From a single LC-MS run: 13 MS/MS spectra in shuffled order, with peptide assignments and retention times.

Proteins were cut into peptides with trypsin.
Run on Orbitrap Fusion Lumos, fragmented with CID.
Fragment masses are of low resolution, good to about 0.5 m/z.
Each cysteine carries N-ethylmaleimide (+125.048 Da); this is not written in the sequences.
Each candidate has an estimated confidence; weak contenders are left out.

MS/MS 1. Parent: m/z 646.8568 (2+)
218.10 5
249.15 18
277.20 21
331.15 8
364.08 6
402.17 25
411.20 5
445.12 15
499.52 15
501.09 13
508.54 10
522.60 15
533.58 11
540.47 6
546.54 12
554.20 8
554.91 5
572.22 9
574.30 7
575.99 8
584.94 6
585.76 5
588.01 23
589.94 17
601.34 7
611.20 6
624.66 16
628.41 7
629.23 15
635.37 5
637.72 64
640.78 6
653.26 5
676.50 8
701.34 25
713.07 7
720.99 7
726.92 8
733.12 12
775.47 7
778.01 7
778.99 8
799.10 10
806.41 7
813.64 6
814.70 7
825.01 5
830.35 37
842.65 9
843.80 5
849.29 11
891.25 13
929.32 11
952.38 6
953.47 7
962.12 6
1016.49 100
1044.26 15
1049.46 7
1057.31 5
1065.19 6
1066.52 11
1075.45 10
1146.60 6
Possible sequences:
1. LYSVEEAVALAK (prob. 99%)
Peak annotations:
218.10 5 y2
249.15 18 a2
277.20 21 b2
331.15 8 y3
364.08 6 b3
402.17 25 y4
411.20 5 ?
445.12 15 b4-H2O
499.52 15 ?
501.09 13 ?
508.54 10 ?
522.60 15 ?
533.58 11 ?
540.47 6 ?
546.54 12 ?
554.20 8 ?
554.91 5 ?
572.22 9 y6
574.30 7 b5-H2O
575.99 8 ?
584.94 6 ?
585.76 5 ?
588.01 23 ?
589.94 17 ?
601.34 7 ?
611.20 6 ?
624.66 16 ?
628.41 7 ?
629.23 15 ?
635.37 5 ?
637.72 64 precursor-H2O²⁺
640.78 6 ?
653.26 5 ?
676.50 8 ?
701.34 25 y7
713.07 7 ?
720.99 7 ?
726.92 8 ?
733.12 12 ?
775.47 7 ?
778.01 7 ?
778.99 8 ?
799.10 10 ?
806.41 7 ?
813.64 6 ?
814.70 7 ?
825.01 5 ?
830.35 37 y8
842.65 9 ?
843.80 5 ?
849.29 11 ?
891.25 13 b8
929.32 11 y9
952.38 6 ?
953.47 7 ?
962.12 6 ?
1016.49 100 y10
1044.26 15 ?
1049.46 7 ?
1057.31 5 ?
1065.19 6 ?
1066.52 11 ?
1075.45 10 b10
1146.60 6 b11
RT: 70.6 min

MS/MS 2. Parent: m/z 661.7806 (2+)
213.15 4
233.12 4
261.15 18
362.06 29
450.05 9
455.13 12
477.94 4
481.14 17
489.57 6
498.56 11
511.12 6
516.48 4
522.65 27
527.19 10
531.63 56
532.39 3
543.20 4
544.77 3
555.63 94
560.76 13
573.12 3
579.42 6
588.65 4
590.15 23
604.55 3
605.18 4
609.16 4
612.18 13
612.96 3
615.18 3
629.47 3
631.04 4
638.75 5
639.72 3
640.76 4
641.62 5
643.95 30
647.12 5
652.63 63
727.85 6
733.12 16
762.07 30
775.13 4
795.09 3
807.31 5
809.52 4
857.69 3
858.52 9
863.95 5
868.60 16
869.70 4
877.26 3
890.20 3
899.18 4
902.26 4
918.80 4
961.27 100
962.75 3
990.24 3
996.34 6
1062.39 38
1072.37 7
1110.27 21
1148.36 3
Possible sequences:
1. METPGCTTAMR (prob. 99%)
Peak annotations:
213.15 4 ?
233.12 4 a2
261.15 18 b2
362.06 29 b3
450.05 9 ?
455.13 12 ?
477.94 4 ?
481.14 17 y8²⁺
489.57 6 ?
498.56 11 ?
511.12 6 ?
516.48 4 ?
522.65 27 y9-H2O²⁺
527.19 10 ?
531.63 56 y9²⁺
532.39 3 ?
543.20 4 ?
544.77 3 ?
555.63 94 ?
560.76 13 ?
573.12 3 ?
579.42 6 ?
588.65 4 ?
590.15 23 ?
604.55 3 ?
605.18 4 ?
609.16 4 ?
612.18 13 ?
612.96 3 ?
615.18 3 ?
629.47 3 ?
631.04 4 ?
638.75 5 ?
639.72 3 ?
640.76 4 ?
641.62 5 ?
643.95 30 ?
647.12 5 ?
652.63 63 precursor-H2O²⁺
727.85 6 ?
733.12 16 ?
762.07 30 ?
775.13 4 ?
795.09 3 ?
807.31 5 y6
809.52 4 ?
857.69 3 ?
858.52 9 ?
863.95 5 ?
868.60 16 ?
869.70 4 ?
877.26 3 ?
890.20 3 ?
899.18 4 ?
902.26 4 ?
918.80 4 ?
961.27 100 y8
962.75 3 ?
990.24 3 ?
996.34 6 ?
1062.39 38 y9
1072.37 7 ?
1110.27 21 ?
1148.36 3 b10
RT: 32.4 min

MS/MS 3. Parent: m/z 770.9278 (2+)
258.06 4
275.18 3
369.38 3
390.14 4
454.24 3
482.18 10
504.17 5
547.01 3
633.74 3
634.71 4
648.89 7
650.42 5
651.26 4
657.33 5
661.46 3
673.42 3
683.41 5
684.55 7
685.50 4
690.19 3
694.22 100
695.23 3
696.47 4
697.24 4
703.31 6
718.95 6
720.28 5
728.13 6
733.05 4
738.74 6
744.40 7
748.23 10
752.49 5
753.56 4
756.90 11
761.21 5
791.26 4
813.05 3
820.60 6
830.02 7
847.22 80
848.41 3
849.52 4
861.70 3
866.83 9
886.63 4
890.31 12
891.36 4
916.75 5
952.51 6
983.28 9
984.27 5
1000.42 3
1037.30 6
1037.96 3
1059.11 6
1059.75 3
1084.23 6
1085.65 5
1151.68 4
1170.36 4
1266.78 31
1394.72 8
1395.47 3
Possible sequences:
1. RVILPDPVFNDQK (prob. 99%)
Peak annotations:
258.06 4 ?
275.18 3 y2
369.38 3 ?
390.14 4 y3
454.24 3 a4
482.18 10 b4
504.17 5 y4
547.01 3 ?
633.74 3 ?
634.71 4 ?
648.89 7 ?
650.42 5 ?
651.26 4 ?
657.33 5 ?
661.46 3 ?
673.42 3 ?
683.41 5 ?
684.55 7 ?
685.50 4 ?
690.19 3 ?
694.22 100 b6
695.23 3 b6 isotope
696.47 4 ?
697.24 4 ?
703.31 6 ?
718.95 6 ?
720.28 5 ?
728.13 6 ?
733.05 4 ?
738.74 6 ?
744.40 7 ?
748.23 10 ?
752.49 5 ?
753.56 4 ?
756.90 11 ?
761.21 5 ?
791.26 4 b7
813.05 3 ?
820.60 6 ?
830.02 7 ?
847.22 80 y7
848.41 3 y7 isotope
849.52 4 ?
861.70 3 ?
866.83 9 ?
886.63 4 ?
890.31 12 b8
891.36 4 b8 isotope
916.75 5 ?
952.51 6 ?
983.28 9 ?
984.27 5 ?
1000.42 3 ?
1037.30 6 b9
1037.96 3 ?
1059.11 6 ?
1059.75 3 ?
1084.23 6 ?
1085.65 5 ?
1151.68 4 ?
1170.36 4 ?
1266.78 31 b11
1394.72 8 b12
1395.47 3 ?
RT: 56.6 min

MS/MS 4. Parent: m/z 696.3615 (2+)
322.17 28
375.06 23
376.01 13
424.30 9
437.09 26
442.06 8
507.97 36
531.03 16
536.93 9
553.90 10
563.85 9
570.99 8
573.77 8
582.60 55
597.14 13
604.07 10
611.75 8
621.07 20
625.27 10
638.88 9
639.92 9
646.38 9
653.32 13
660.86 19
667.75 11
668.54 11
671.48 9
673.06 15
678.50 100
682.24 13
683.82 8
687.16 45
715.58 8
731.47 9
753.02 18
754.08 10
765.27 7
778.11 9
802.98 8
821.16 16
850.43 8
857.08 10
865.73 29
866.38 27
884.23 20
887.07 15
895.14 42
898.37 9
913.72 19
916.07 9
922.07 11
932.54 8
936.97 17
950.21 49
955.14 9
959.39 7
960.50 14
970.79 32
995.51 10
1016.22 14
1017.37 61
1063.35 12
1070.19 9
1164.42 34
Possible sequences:
1. LNTIEEAIADFR (prob. 99%)
Peak annotations:
322.17 28 ?
375.06 23 ?
376.01 13 ?
424.30 9 ?
437.09 26 y3
442.06 8 b4
507.97 36 y4
531.03 16 ?
536.93 9 ?
553.90 10 ?
563.85 9 ?
570.99 8 b5
573.77 8 ?
582.60 55 y10²⁺
597.14 13 ?
604.07 10 y5-NH3
611.75 8 ?
621.07 20 y5
625.27 10 ?
638.88 9 ?
639.92 9 ?
646.38 9 ?
653.32 13 ?
660.86 19 ?
667.75 11 ?
668.54 11 ?
671.48 9 ?
673.06 15 ?
678.50 100 ?
682.24 13 ?
683.82 8 ?
687.16 45 precursor-H2O²⁺
715.58 8 ?
731.47 9 ?
753.02 18 ?
754.08 10 ?
765.27 7 ?
778.11 9 ?
802.98 8 ?
821.16 16 y7
850.43 8 ?
857.08 10 ?
865.73 29 ?
866.38 27 ?
884.23 20 b8
887.07 15 ?
895.14 42 ?
898.37 9 ?
913.72 19 ?
916.07 9 ?
922.07 11 ?
932.54 8 ?
936.97 17 ?
950.21 49 y8
955.14 9 ?
959.39 7 ?
960.50 14 ?
970.79 32 ?
995.51 10 ?
1016.22 14 ?
1017.37 61 ?
1063.35 12 y9
1070.19 9 ?
1164.42 34 y10
RT: 92.2 min

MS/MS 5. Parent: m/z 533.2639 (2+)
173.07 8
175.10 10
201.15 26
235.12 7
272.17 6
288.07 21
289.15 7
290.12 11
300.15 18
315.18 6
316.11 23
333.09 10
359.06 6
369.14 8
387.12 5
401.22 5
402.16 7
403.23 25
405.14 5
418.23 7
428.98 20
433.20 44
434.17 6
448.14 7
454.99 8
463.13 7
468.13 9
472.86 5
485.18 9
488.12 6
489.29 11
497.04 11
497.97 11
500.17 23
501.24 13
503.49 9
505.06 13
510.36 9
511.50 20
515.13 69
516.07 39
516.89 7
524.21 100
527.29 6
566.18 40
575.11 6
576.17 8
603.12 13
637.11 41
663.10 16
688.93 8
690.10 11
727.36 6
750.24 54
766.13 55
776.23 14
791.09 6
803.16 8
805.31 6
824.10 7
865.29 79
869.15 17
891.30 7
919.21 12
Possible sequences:
1. AEVEAYLDR (prob. 99%)
Peak annotations:
173.07 8 a2
175.10 10 y1
201.15 26 b2
235.12 7 ?
272.17 6 ?
288.07 21 ?
289.15 7 ?
290.12 11 y2
300.15 18 b3
315.18 6 ?
316.11 23 ?
333.09 10 ?
359.06 6 ?
369.14 8 ?
387.12 5 ?
401.22 5 ?
402.16 7 ?
403.23 25 y3
405.14 5 ?
418.23 7 ?
428.98 20 b4
433.20 44 y7²⁺
434.17 6 ?
448.14 7 ?
454.99 8 ?
463.13 7 ?
468.13 9 ?
472.86 5 ?
485.18 9 ?
488.12 6 ?
489.29 11 ?
497.04 11 ?
497.97 11 ?
500.17 23 b5
501.24 13 ?
503.49 9 ?
505.06 13 ?
510.36 9 ?
511.50 20 ?
515.13 69 ?
516.07 39 ?
516.89 7 ?
524.21 100 precursor-H2O²⁺
527.29 6 ?
566.18 40 y4
575.11 6 ?
576.17 8 ?
603.12 13 ?
637.11 41 y5
663.10 16 b6
688.93 8 ?
690.10 11 ?
727.36 6 ?
750.24 54 ?
766.13 55 y6
776.23 14 b7
791.09 6 ?
803.16 8 ?
805.31 6 ?
824.10 7 ?
865.29 79 y7
869.15 17 ?
891.30 7 b8
919.21 12 ?
RT: 27.0 min

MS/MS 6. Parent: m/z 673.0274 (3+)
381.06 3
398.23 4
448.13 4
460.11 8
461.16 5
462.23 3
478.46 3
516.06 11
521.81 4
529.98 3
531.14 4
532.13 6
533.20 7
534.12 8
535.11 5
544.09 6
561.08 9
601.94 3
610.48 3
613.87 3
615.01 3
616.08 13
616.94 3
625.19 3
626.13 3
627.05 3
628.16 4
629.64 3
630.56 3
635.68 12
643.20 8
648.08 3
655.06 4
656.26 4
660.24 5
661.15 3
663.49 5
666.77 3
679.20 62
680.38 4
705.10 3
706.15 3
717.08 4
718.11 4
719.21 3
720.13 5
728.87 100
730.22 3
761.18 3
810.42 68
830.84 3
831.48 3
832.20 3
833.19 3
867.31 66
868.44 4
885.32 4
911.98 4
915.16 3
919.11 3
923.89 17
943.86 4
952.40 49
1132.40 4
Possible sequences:
1. IGLNYVSCSPFRVPIAR (prob. 99%)
Peak annotations:
381.06 3 ?
398.23 4 b4
448.13 4 ?
460.11 8 ?
461.16 5 ?
462.23 3 ?
478.46 3 y8²⁺
516.06 11 ?
521.81 4 ?
529.98 3 ?
531.14 4 ?
532.13 6 ?
533.20 7 ?
534.12 8 ?
535.11 5 ?
544.09 6 ?
561.08 9 b5
601.94 3 ?
610.48 3 ?
613.87 3 ?
615.01 3 ?
616.08 13 ?
616.94 3 ?
625.19 3 ?
626.13 3 ?
627.05 3 ?
628.16 4 ?
629.64 3 ?
630.56 3 ?
635.68 12 y16³⁺ or y10²⁺
643.20 8 b6-NH3
648.08 3 ?
655.06 4 ?
656.26 4 ?
660.24 5 b6
661.15 3 ?
663.49 5 ?
666.77 3 ?
679.20 62 y11²⁺
680.38 4 ?
705.10 3 ?
706.15 3 ?
717.08 4 ?
718.11 4 ?
719.21 3 ?
720.13 5 ?
728.87 100 y12²⁺
730.22 3 ?
761.18 3 ?
810.42 68 y13²⁺
830.84 3 ?
831.48 3 ?
832.20 3 ?
833.19 3 ?
867.31 66 y14²⁺
868.44 4 ?
885.32 4 ?
911.98 4 ?
915.16 3 ?
919.11 3 ?
923.89 17 y15²⁺
943.86 4 ?
952.40 49 y16²⁺
1132.40 4 ?
RT: 103.6 min

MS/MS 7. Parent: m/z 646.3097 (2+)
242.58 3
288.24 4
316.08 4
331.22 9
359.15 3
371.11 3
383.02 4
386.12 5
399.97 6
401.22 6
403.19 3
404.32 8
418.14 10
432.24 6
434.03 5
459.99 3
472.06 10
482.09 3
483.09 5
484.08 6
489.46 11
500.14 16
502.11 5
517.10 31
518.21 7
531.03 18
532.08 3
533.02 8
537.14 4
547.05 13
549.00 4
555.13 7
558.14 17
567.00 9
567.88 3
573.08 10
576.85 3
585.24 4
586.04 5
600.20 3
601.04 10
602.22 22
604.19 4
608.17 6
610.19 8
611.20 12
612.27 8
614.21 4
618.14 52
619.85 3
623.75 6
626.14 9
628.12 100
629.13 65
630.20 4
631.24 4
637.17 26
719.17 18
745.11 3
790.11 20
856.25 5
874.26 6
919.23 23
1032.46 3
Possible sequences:
1. ASTIEAATENER (prob. 99%)
Peak annotations:
242.58 3 ?
288.24 4 ?
316.08 4 ?
331.22 9 ?
359.15 3 ?
371.11 3 ?
383.02 4 ?
386.12 5 ?
399.97 6 y3-H2O
401.22 6 ?
403.19 3 ?
404.32 8 ?
418.14 10 y3
432.24 6 ?
434.03 5 ?
459.99 3 ?
472.06 10 ?
482.09 3 ?
483.09 5 ?
484.08 6 b5-H2O
489.46 11 ?
500.14 16 ?
502.11 5 b5
517.10 31 y9²⁺
518.21 7 ?
531.03 18 ?
532.08 3 ?
533.02 8 ?
537.14 4 ?
547.05 13 y4
549.00 4 ?
555.13 7 b6-H2O
558.14 17 y10-H2O²⁺
567.00 9 ?
567.88 3 ?
573.08 10 b6
576.85 3 ?
585.24 4 ?
586.04 5 ?
600.20 3 ?
601.04 10 ?
602.22 22 ?
604.19 4 ?
608.17 6 ?
610.19 8 ?
611.20 12 ?
612.27 8 ?
614.21 4 ?
618.14 52 ?
619.85 3 ?
623.75 6 ?
626.14 9 b7-H2O
628.12 100 ?
629.13 65 ?
630.20 4 ?
631.24 4 ?
637.17 26 precursor-H2O²⁺
719.17 18 y6
745.11 3 ?
790.11 20 y7
856.25 5 b9-H2O
874.26 6 b9
919.23 23 y8
1032.46 3 y9
RT: 10.6 min

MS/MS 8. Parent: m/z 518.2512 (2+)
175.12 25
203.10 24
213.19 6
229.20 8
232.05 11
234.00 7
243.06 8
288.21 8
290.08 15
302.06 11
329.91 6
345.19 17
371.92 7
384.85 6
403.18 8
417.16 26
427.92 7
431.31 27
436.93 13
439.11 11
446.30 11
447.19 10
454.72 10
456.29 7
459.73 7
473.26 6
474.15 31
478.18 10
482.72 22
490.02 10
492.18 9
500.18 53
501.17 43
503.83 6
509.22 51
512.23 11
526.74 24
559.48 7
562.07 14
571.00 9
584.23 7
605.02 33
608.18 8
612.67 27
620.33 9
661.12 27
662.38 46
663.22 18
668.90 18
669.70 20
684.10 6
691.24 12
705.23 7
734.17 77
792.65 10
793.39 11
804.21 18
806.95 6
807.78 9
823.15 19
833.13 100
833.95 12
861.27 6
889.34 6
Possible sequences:
1. AMVEMEIGR (prob. 99%)
Peak annotations:
175.12 25 y1
203.10 24 b2
213.19 6 ?
229.20 8 ?
232.05 11 y2
234.00 7 ?
243.06 8 ?
288.21 8 ?
290.08 15 ?
302.06 11 b3
329.91 6 ?
345.19 17 y3
371.92 7 ?
384.85 6 ?
403.18 8 ?
417.16 26 y7²⁺
427.92 7 ?
431.31 27 ?
436.93 13 ?
439.11 11 ?
446.30 11 ?
447.19 10 ?
454.72 10 ?
456.29 7 y4-H2O
459.73 7 ?
473.26 6 ?
474.15 31 y4
478.18 10 ?
482.72 22 y8²⁺
490.02 10 ?
492.18 9 ?
500.18 53 ?
501.17 43 ?
503.83 6 ?
509.22 51 precursor-H2O²⁺
512.23 11 ?
526.74 24 ?
559.48 7 ?
562.07 14 b5
571.00 9 ?
584.23 7 ?
605.02 33 y5
608.18 8 ?
612.67 27 ?
620.33 9 ?
661.12 27 ?
662.38 46 ?
663.22 18 ?
668.90 18 ?
669.70 20 ?
684.10 6 ?
691.24 12 b6
705.23 7 ?
734.17 77 y6
792.65 10 ?
793.39 11 ?
804.21 18 b7
806.95 6 ?
807.78 9 ?
823.15 19 ?
833.13 100 y7
833.95 12 y7 isotope
861.27 6 b8
889.34 6 ?
RT: 36.5 min

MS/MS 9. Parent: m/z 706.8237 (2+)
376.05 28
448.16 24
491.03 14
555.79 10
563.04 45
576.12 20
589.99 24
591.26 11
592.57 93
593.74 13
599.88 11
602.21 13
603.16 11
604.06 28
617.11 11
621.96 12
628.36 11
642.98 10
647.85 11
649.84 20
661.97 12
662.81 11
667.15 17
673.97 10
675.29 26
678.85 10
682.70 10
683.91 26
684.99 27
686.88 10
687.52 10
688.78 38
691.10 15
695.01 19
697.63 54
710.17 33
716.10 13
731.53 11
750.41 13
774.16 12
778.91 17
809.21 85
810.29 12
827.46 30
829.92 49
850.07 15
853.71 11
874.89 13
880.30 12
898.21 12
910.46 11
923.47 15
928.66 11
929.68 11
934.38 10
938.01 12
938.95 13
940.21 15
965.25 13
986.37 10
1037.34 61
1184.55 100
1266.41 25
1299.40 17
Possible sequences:
1. IDFCVFDTEAK (prob. 99%)
Peak annotations:
376.05 28 b3
448.16 24 y4
491.03 14 ?
555.79 10 ?
563.04 45 y5
576.12 20 a4
589.99 24 ?
591.26 11 ?
592.57 93 y9²⁺
593.74 13 ?
599.88 11 ?
602.21 13 ?
603.16 11 ?
604.06 28 b4
617.11 11 ?
621.96 12 ?
628.36 11 ?
642.98 10 ?
647.85 11 ?
649.84 20 ?
661.97 12 ?
662.81 11 ?
667.15 17 ?
673.97 10 ?
675.29 26 ?
678.85 10 ?
682.70 10 ?
683.91 26 ?
684.99 27 ?
686.88 10 ?
687.52 10 ?
688.78 38 ?
691.10 15 ?
695.01 19 ?
697.63 54 precursor-H2O²⁺
710.17 33 y6
716.10 13 ?
731.53 11 ?
750.41 13 ?
774.16 12 ?
778.91 17 ?
809.21 85 y7
810.29 12 y7 isotope
827.46 30 ?
829.92 49 ?
850.07 15 ?
853.71 11 ?
874.89 13 ?
880.30 12 ?
898.21 12 ?
910.46 11 ?
923.47 15 ?
928.66 11 ?
929.68 11 ?
934.38 10 ?
938.01 12 ?
938.95 13 ?
940.21 15 ?
965.25 13 b7
986.37 10 ?
1037.34 61 y8
1184.55 100 y9
1266.41 25 b10
1299.40 17 y10
RT: 100.2 min

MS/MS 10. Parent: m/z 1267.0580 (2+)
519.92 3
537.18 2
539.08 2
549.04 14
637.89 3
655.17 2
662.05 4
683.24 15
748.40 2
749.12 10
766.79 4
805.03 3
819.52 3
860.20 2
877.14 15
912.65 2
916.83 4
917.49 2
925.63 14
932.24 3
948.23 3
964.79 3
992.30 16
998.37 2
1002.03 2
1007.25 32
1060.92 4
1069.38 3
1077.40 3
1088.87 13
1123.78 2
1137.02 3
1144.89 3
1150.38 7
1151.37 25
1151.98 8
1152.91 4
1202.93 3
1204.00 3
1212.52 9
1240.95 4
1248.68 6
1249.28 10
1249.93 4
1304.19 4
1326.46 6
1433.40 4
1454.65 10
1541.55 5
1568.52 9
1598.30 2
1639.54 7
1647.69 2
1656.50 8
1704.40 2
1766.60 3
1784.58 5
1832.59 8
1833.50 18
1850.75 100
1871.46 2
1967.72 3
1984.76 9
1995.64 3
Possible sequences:
1. GAEVYYPNANGANGYDGASISEEGK (prob. 99%)
Peak annotations:
519.92 3 ?
537.18 2 ?
539.08 2 ?
549.04 14 y5
637.89 3 ?
655.17 2 a6
662.05 4 y6
683.24 15 b6
748.40 2 ?
749.12 10 y7
766.79 4 ?
805.03 3 ?
819.52 3 ?
860.20 2 y9-NH3
877.14 15 b8-NH3 or y9
912.65 2 ?
916.83 4 ?
917.49 2 ?
925.63 14 y19²⁺
932.24 3 ?
948.23 3 b9-NH3
964.79 3 ?
992.30 16 y10
998.37 2 ?
1002.03 2 ?
1007.25 32 y20²⁺
1060.92 4 ?
1069.38 3 ?
1077.40 3 ?
1088.87 13 y21²⁺
1123.78 2 ?
1137.02 3 ?
1144.89 3 ?
1150.38 7 ?
1151.37 25 ?
1151.98 8 ?
1152.91 4 ?
1202.93 3 y23²⁺
1204.00 3 ?
1212.52 9 y12
1240.95 4 ?
1248.68 6 ?
1249.28 10 ?
1249.93 4 ?
1304.19 4 ?
1326.46 6 y13
1433.40 4 ?
1454.65 10 y15
1541.55 5 b15
1568.52 9 y16
1598.30 2 ?
1639.54 7 ?
1647.69 2 ?
1656.50 8 b16
1704.40 2 ?
1766.60 3 b18-H2O
1784.58 5 b18
1832.59 8 y19-H2O
1833.50 18 ?
1850.75 100 y19
1871.46 2 ?
1967.72 3 b20-NH3
1984.76 9 b20
1995.64 3 y20-H2O
RT: 52.1 min

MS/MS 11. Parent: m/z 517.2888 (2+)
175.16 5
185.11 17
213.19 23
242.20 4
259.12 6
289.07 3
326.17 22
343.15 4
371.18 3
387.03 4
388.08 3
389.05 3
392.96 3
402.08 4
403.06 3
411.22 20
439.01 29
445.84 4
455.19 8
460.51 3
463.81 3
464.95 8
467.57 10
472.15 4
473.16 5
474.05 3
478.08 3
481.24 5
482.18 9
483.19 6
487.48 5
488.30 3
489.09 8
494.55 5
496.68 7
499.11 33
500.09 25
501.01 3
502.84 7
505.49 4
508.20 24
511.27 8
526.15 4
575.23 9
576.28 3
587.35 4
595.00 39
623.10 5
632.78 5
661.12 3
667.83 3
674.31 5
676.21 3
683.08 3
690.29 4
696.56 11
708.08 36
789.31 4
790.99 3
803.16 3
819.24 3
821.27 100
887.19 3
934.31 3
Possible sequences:
1. VILISDSMR (prob. 99%)
Peak annotations:
175.16 5 y1
185.11 17 a2
213.19 23 b2
242.20 4 ?
259.12 6 ?
289.07 3 ?
326.17 22 b3
343.15 4 ?
371.18 3 ?
387.03 4 ?
388.08 3 ?
389.05 3 ?
392.96 3 y3
402.08 4 ?
403.06 3 ?
411.22 20 y7²⁺ or a4
439.01 29 b4
445.84 4 ?
455.19 8 ?
460.51 3 ?
463.81 3 ?
464.95 8 ?
467.57 10 y8²⁺
472.15 4 ?
473.16 5 ?
474.05 3 ?
478.08 3 ?
481.24 5 ?
482.18 9 ?
483.19 6 ?
487.48 5 ?
488.30 3 ?
489.09 8 ?
494.55 5 ?
496.68 7 ?
499.11 33 ?
500.09 25 ?
501.01 3 ?
502.84 7 ?
505.49 4 ?
508.20 24 ?
511.27 8 ?
526.15 4 b5
575.23 9 ?
576.28 3 ?
587.35 4 ?
595.00 39 y5
623.10 5 ?
632.78 5 ?
661.12 3 ?
667.83 3 ?
674.31 5 ?
676.21 3 ?
683.08 3 ?
690.29 4 y6-H2O
696.56 11 ?
708.08 36 y6
789.31 4 ?
790.99 3 ?
803.16 3 ?
819.24 3 ?
821.27 100 y7
887.19 3 ?
934.31 3 y8
RT: 45.6 min

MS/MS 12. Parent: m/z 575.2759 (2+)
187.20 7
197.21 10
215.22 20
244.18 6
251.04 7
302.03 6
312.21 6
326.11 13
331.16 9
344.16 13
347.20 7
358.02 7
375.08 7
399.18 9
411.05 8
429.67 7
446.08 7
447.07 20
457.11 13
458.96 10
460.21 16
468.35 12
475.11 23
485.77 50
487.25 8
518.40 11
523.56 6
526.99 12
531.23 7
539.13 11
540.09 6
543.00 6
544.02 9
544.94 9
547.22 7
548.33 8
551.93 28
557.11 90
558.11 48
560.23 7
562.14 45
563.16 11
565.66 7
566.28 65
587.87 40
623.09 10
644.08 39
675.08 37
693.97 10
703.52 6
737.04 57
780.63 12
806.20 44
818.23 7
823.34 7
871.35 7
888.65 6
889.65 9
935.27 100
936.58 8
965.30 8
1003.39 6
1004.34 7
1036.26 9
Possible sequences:
1. LTEMLDDANK (prob. 99%)
Peak annotations:
187.20 7 ?
197.21 10 ?
215.22 20 ?
244.18 6 ?
251.04 7 ?
302.03 6 ?
312.21 6 ?
326.11 13 b3-H2O
331.16 9 ?
344.16 13 b3
347.20 7 ?
358.02 7 ?
375.08 7 ?
399.18 9 ?
411.05 8 ?
429.67 7 ?
446.08 7 ?
447.07 20 y4
457.11 13 b4-H2O
458.96 10 ?
460.21 16 ?
468.35 12 y8²⁺
475.11 23 b4
485.77 50 ?
487.25 8 ?
518.40 11 ?
523.56 6 ?
526.99 12 ?
531.23 7 ?
539.13 11 ?
540.09 6 ?
543.00 6 ?
544.02 9 y5-H2O
544.94 9 ?
547.22 7 ?
548.33 8 ?
551.93 28 ?
557.11 90 ?
558.11 48 ?
560.23 7 a5
562.14 45 y5
563.16 11 y5 isotope
565.66 7 ?
566.28 65 precursor-H2O²⁺
587.87 40 ?
623.09 10 ?
644.08 39 ?
675.08 37 y6
693.97 10 ?
703.52 6 ?
737.04 57 ?
780.63 12 ?
806.20 44 y7
818.23 7 b7
823.34 7 ?
871.35 7 b8-H2O
888.65 6 ?
889.65 9 ?
935.27 100 y8
936.58 8 ?
965.30 8 ?
1003.39 6 b9
1004.34 7 ?
1036.26 9 y9
RT: 23.1 min

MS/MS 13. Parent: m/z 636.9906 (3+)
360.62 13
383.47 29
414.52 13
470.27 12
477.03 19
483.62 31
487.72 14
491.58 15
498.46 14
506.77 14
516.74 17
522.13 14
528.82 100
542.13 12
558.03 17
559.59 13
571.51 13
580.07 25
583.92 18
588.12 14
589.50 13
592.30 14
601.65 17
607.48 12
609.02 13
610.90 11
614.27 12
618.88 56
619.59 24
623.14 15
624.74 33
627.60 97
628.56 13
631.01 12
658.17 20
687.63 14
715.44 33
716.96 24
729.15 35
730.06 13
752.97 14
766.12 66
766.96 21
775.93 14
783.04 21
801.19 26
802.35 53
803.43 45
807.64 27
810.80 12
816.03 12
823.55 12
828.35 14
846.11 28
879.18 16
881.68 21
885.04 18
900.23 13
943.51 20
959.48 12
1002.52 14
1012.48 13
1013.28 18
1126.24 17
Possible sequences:
1. RMLQEAVDSLFDNSRK (prob. 99%)
Peak annotations:
360.62 13 ?
383.47 29 ?
414.52 13 b7²⁺
470.27 12 ?
477.03 19 ?
483.62 31 y8²⁺
487.72 14 ?
491.58 15 ?
498.46 14 ?
506.77 14 ?
516.74 17 ?
522.13 14 ?
528.82 100 ?
542.13 12 ?
558.03 17 ?
559.59 13 ?
571.51 13 ?
580.07 25 ?
583.92 18 ?
588.12 14 ?
589.50 13 ?
592.30 14 ?
601.65 17 ?
607.48 12 ?
609.02 13 ?
610.90 11 ?
614.27 12 ?
618.88 56 y5
619.59 24 ?
623.14 15 ?
624.74 33 ?
627.60 97 ?
628.56 13 ?
631.01 12 precursor-H2O³⁺
658.17 20 b5
687.63 14 ?
715.44 33 ?
716.96 24 ?
729.15 35 b6
730.06 13 b6 isotope
752.97 14 ?
766.12 66 y6
766.96 21 y6 isotope
775.93 14 ?
783.04 21 ?
801.19 26 ?
802.35 53 ?
803.43 45 ?
807.64 27 ?
810.80 12 ?
816.03 12 ?
823.55 12 ?
828.35 14 b7
846.11 28 ?
879.18 16 y7
881.68 21 b15²⁺
885.04 18 ?
900.23 13 ?
943.51 20 ?
959.48 12 ?
1002.52 14 ?
1012.48 13 ?
1013.28 18 ?
1126.24 17 ?
RT: 57.8 min